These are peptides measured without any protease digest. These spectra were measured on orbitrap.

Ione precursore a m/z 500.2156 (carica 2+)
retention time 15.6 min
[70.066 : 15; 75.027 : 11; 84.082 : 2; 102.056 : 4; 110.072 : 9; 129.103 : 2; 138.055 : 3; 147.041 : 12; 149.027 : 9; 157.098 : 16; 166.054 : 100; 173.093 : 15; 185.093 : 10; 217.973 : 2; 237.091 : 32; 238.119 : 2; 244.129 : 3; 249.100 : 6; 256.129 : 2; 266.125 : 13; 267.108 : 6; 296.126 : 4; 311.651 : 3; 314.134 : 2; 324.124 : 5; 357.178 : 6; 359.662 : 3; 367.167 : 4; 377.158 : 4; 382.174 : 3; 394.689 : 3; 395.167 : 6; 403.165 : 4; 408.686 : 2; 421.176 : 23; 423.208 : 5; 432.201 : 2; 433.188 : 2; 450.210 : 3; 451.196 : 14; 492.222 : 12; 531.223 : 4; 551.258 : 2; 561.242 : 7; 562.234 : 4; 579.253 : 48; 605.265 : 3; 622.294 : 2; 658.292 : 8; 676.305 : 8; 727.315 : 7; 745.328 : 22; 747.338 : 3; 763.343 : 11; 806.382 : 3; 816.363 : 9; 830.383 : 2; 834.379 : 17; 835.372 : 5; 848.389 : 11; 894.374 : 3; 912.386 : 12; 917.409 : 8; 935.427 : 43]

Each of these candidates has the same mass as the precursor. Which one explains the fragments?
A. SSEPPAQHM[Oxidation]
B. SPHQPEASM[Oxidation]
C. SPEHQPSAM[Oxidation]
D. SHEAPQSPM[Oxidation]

(C)
b and y ions with a match: 3 for A, 8 for B, 13 for C and 3 for D.

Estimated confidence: 99%
Interpreted peaks: 70.07 = immonium P, 102.06 = immonium E, 110.07 = immonium H, 157.10 = a2, 166.05 = y1, 173.09 = y2-CH4SO, 185.09 = b2, 237.09 = y2, 238.12 = internal PSA-H2O, 249.10 = internal EH-H2O, 256.13 = internal PSA, 266.13 = internal HQ, 267.11 = internal EH, 296.13 = b3-H2O, 314.13 = b3, 324.12 = y3, 357.18 = y4-CH4SO, 377.16 = internal EHQ-H2O, 382.17 = b7 2+, 395.17 = internal EHQ, 403.17 = y4-H2O, 408.69 = b8-H2O 2+, 421.18 = y4, 433.19 = b4-H2O, 450.21 = internal HQPS, 451.20 = b4, 492.22 = internal PEHQ, 531.22 = y5-H2O, 551.26 = a5, 561.24 = b5-H2O, 562.23 = b5-NH3, 579.25 = b5, 622.29 = y6-CH4SO, 658.29 = b6-H2O, 676.31 = b6, 745.33 = b7-H2O, 763.34 = b7, 806.38 = a8, 816.36 = b8-H2O, 834.38 = b8, 848.39 = y8-CH4SO, 894.37 = y8-H2O, 912.39 = y8